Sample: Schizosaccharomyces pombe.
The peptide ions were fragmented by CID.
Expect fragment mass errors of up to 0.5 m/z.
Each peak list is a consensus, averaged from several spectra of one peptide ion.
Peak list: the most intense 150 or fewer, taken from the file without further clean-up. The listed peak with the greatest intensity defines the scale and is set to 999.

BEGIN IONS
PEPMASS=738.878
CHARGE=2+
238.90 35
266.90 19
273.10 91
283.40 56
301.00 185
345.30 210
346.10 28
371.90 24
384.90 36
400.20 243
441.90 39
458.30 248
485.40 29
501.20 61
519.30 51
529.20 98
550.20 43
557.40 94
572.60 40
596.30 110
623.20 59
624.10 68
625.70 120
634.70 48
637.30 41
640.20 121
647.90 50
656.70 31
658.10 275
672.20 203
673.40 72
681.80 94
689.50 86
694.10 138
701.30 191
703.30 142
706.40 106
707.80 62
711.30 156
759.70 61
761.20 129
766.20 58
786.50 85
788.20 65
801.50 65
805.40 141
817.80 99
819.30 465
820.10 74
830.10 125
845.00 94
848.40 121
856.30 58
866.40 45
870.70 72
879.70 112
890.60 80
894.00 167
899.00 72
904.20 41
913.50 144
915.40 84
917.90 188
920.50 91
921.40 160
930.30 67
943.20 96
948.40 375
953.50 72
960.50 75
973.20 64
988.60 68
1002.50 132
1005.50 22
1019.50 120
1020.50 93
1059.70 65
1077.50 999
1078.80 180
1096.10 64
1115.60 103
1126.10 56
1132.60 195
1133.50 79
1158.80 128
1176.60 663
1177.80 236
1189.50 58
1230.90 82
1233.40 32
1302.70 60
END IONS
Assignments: a2+ (273.10), b2+ (301.00), y3+ (345.30), b3+ (400.20), y4+ (458.30), a4+ (501.20), b4+ (529.20), y5+ (557.40), b5-H2O+ (640.20), b5+ (658.10), y6+ (672.20), y11++ (681.80), b6-NH3+ (788.20), y7-H2O+ (801.50), b6+ (805.40), y7+ (819.30), b7+ (920.50), y8+ (948.40), b8-NH3+ (1002.50), b8+ (1019.50), b8+ isotope (1020.50), y9+ (1077.50), b9-NH3+ (1115.60), b9+ (1132.60), b9+ isotope (1133.50), y10+ (1176.60), b11+ (1302.70)
ID: NWVEEFDVIVAR - confident
Elemental formula: C68H101N17O20
Calculated mass: 1475.7409 Da
Intensity explained: 51%
Bonds covered: 10 of 11
Taxon: Schizosaccharomyces pombe
Order not fixed by the main ion series: V10-A11